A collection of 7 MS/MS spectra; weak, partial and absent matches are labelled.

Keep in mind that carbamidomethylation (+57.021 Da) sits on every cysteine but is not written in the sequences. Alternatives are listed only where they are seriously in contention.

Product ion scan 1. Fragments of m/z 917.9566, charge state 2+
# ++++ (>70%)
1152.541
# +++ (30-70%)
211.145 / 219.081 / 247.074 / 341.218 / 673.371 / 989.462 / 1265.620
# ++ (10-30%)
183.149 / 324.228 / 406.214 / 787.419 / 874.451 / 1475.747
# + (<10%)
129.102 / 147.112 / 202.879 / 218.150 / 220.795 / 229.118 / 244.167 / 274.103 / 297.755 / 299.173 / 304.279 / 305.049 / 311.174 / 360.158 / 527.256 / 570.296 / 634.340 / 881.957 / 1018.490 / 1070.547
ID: DMLPLIYN[Deamidated]SNPGLMQK
Est. probability: 99%
Lower-ranked matches: none close
Precursor error: -1.0 ppm
Annotation:
y1-H2O 129.102
y1 147.112
int(LP-CO) 183.149
int(LP) 211.145
a2 219.081
b2 247.074
int(LPL) 324.228
b3 360.158
y3 406.214
b5 570.296
y6 673.371
y7 787.419
y8 874.451
y9 989.462
y10 1152.541
y11 1265.620
y13 1475.747

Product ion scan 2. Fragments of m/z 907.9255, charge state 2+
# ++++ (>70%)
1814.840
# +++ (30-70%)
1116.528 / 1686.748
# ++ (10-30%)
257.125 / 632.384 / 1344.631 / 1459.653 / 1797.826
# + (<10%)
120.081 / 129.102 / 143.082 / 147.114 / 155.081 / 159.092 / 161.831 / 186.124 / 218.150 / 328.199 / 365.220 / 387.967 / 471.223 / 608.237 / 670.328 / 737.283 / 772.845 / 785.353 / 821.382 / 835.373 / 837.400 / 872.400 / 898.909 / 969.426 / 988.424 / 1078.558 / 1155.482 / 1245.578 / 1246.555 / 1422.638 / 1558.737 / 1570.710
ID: AANVDVEPYWPGLFAK with a calcium ion in place of two protons (+37.947 Da); the site is not settled
Est. probability: 90%
Lower-ranked matches: none close
Annotation:
imm. F 120.081
y1-H2O 129.102
b2 143.082
y1 147.114
imm. W 159.092
y2 218.150
b3 257.125
y3 365.220
b5 471.223
y6 632.384
b7 737.283
y15++ 872.400
precursor-H2O++ 898.909
y9 1078.558
y10 1245.578
y11 1344.631
y12 1459.653
y13 1558.737
precursor 1814.840

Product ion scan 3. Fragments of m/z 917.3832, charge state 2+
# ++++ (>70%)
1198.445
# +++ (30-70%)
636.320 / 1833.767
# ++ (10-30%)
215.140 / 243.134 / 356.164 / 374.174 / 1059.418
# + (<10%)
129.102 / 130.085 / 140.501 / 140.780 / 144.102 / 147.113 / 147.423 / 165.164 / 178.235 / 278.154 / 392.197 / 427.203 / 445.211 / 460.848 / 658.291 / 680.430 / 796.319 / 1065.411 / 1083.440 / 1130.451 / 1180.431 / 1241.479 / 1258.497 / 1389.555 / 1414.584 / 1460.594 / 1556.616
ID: ELMAMQAGNDDPFNMK plus a sodium ion in place of a proton (+21.982 Da), site not determined
Est. probability: 90%
Lower-ranked matches: none close
Annotation:
y1-H2O 129.102
y1-NH3 130.085
y1 147.113
a2 215.140
b2 243.134
y2 278.154
b3-H2O 356.164
b3 374.174
y3 392.197
b4-H2O 427.203
b4 445.211
y5 636.320
y14++ 796.319
y9 1059.418
b10-H2O 1065.411
y10 1130.451
b11-H2O 1180.431
b11 1198.445
y11-NH3 1241.479
y12 1389.555
y13 1460.594
b14 1556.616
precursor 1833.767

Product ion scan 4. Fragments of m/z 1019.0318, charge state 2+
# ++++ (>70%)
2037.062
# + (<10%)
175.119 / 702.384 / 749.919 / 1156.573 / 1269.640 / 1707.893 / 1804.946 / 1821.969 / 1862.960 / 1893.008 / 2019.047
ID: SGAPPELVLLGEGDRELER
Est. probability: 90%
Lower-ranked matches: none close
Precursor error: -2.3 ppm
Protein's organism: Trichoplusia ni
Annotation:
y1 175.119
y5 702.384
y13++ 749.919
y10-NH3 1156.573
y11-NH3 1269.640
y15-NH3 1707.893
y16-NH3 1804.946
y16 1821.969
b18 1862.960
y17 1893.008
precursor 2037.062

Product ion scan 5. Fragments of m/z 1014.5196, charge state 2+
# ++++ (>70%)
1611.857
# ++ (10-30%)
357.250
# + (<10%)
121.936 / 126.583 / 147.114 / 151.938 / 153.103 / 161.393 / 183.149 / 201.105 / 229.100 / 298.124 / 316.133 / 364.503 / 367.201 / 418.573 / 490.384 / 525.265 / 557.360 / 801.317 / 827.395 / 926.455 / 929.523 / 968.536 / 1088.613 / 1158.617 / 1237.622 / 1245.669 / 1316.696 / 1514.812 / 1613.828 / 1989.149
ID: PMSTPPTASASAGSVESLPIK
Est. probability: 99%
Lower-ranked matches: none close
Precursor error: +0.1 ppm
Protein's organism: Trichoplusia ni
Annotation:
y1 147.114
a2 201.105
b2 229.100
b3-H2O 298.124
b3 316.133
y3 357.250
int(PPTASA) 525.265
y5 557.360
y9 929.523
y12 1158.617
y13 1245.669
y14 1316.696
y16 1514.812
y17 1611.857

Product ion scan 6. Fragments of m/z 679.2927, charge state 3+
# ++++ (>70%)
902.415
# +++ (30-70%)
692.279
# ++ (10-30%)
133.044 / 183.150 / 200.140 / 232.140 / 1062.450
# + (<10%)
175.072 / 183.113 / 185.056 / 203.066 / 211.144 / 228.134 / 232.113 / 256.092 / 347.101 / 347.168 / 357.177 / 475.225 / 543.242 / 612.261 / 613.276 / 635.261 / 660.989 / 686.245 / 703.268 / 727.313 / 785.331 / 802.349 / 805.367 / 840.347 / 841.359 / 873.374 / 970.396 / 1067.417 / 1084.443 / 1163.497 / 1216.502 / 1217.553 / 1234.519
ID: NLEGECVATCPIGCQN[Deamidated]GR
Est. probability: 99%
Lower-ranked matches: none close
Precursor error: +0.3 ppm
Protein's organism: Trichoplusia ni
Annotation:
imm. C(cam) 133.044
int(PI-CO) 183.150
a2 200.140
int(PI) 211.144
b2 228.134
y2 232.140
int(GEC) 347.101
y3 347.168
b3 357.177
y4 475.225
b5 543.242
y5 635.261
b6-NH3 686.245
y6 692.279
b6 703.268
b7 802.349
y7 805.367
y15++ 840.347
b8 873.374
y8 902.415
y9 1062.450
y10 1163.497
y11-H2O 1216.502
y11 1234.519

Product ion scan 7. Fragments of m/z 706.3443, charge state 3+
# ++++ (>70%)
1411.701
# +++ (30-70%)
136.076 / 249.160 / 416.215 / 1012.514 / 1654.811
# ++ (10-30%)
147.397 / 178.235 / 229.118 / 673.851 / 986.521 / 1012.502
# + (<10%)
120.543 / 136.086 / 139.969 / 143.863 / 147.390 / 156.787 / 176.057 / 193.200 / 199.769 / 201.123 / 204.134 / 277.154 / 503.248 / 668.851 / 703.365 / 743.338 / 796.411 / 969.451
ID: YIADPSM[Oxidation]HSLPSVTVSPN[Deamidated]GK
Est. probability: 80%
Lower-ranked matches: YIADP[Oxidation]SMHSLPSVTVSPN[Deamidated]GK, 5%
The doubt is over which residue is modified.
Protein's organism: Trichoplusia ni
Annotation (top candidate):
imm. Y 136.076
y2 204.134
a2 249.160
b2 277.154
y4 416.215
y5 503.248
y7 703.365
y10 986.521
y16 1654.811

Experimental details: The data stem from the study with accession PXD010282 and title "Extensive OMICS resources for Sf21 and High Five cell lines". Species in the dataset: Spodoptera frugiperda and Trichoplusia ni. The protease here was trypsin. Processing: isotope clusters collapsed and converted to charge 1; other peaks left as measured.